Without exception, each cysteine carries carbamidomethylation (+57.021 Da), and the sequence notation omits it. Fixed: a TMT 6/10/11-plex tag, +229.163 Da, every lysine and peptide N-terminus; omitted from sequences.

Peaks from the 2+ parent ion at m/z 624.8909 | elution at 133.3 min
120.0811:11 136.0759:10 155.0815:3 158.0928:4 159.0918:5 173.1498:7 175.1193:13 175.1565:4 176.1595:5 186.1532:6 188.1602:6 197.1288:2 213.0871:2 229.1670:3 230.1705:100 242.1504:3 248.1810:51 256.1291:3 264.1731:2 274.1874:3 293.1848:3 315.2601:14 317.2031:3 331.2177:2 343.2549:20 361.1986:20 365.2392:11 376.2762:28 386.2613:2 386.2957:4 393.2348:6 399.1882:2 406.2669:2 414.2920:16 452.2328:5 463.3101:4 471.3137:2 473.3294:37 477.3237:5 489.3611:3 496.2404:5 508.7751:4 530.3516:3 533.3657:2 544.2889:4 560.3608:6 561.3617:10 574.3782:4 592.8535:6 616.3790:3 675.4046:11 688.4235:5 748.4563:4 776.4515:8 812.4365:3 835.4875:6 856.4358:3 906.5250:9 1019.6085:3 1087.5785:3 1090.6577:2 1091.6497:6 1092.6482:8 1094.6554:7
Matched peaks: 120.08 imm(F), 230.17 whole tag, 315.26 a1, 343.25 b1, 376.28 y1, 386.30 a2, 414.29 b2, 473.33 y2, 533.37 a3, 561.36 b3, 574.38 y3, 616.38 precursor-NH3 2+, 675.40 b4, 688.42 y4, 748.46 a5, 776.45 b5, 835.49 y5, 906.53 y6
Rank 1: LAFNTPK (confidence 0.99)
Modified residues: only the fixed ones; Calculated monoisotopic mass: 1247.7644 Da; Explained intensity: 52%; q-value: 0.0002

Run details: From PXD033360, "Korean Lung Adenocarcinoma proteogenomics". The material is from Homo sapiens. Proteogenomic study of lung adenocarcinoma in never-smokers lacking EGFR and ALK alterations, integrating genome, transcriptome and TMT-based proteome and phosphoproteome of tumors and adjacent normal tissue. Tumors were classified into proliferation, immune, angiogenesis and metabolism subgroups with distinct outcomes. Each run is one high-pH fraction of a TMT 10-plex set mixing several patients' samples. Sample details: material: lung tissue; clinical group: never-smoker lung adenocarcinoma without EGFR or ALK alteration; extract: tryptic peptides, high-pH reversed-phase fraction, global proteome; fraction: 1. Digestion: trypsin. Acquired on Q Exactive with HCD.